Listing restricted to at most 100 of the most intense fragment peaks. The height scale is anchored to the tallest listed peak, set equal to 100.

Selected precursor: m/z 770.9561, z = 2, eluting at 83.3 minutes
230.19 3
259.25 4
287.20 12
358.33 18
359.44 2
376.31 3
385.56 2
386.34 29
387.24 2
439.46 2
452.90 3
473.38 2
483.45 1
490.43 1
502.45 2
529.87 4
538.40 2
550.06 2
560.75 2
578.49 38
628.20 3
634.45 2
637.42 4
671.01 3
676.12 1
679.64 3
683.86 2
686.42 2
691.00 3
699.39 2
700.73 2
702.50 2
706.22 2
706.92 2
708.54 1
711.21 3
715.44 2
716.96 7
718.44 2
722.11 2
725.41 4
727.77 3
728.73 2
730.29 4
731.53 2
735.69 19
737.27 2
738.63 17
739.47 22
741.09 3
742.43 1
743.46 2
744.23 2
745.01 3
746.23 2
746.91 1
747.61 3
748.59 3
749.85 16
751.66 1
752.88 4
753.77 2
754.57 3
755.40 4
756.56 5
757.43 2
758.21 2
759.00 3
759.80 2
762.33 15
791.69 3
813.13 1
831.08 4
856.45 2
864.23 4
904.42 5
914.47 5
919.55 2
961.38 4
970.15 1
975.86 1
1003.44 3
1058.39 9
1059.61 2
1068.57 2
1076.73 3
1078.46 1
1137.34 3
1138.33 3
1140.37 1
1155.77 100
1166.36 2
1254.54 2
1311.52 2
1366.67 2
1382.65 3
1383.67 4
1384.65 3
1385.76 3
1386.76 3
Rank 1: (tmt)-GVPPGPGLVYVTR
P(correct): 99%
PTMs: a TMT 6/10/11-plex tag on the N-terminus
Calculated monoisotopic mass: 1539.8976 Da
Precursor error: +0.0 ppm
Matched intensity: 41%
From protein: Alpha-L-iduronidase (IDUA, P35475)
Taxon: Homo sapiens
Order not shown by the fragments: P4-T12
Peaks accounted for: 287.20 [b1]; 358.33 [a2]; 386.34 [b2]; 387.24 [b2 isotope]; 529.87 [y10++]; 578.49 [y11++]; 1058.39 [y10]; 1155.77 [y11]; 1366.67 [b12]

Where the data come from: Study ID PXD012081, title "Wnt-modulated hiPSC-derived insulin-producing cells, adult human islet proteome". Sample species: Homo sapiens. Sample conditions: run type: fraction series; material: hiPSC-derived pancreatic endocrine cells and adult pancreatic islets (mixed in TMT pool); extract: basic pH reversed-phase peptide fraction. The digest was prepared with trypsin. Tandem mass spectra were obtained on Orbitrap Fusion by means of CID fragmentation. Fragment tolerance: 0.5 m/z.